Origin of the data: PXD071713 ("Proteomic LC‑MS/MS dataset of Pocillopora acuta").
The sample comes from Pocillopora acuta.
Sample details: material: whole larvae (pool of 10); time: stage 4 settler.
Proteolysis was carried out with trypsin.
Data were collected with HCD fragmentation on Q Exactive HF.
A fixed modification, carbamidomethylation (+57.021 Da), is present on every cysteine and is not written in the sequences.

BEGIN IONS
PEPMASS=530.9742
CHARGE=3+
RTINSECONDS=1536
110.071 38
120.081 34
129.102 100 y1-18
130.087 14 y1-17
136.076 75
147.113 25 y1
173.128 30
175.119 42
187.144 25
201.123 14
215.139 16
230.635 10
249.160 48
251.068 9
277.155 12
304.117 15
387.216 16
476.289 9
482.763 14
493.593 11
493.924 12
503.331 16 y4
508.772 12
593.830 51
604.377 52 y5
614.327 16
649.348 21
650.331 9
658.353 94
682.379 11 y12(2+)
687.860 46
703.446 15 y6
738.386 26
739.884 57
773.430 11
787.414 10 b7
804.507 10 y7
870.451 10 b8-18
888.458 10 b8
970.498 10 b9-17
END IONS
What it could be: {"KVSTLEETVTSLRK": "very likely"}
Molecular formula: C68H123N19O24
Calculated monoisotopic mass: 1589.8988 Da
Precursor error: +1.2 ppm
Explained intensity: 27%
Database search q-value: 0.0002
Measured neutral mass: 1589.901 Da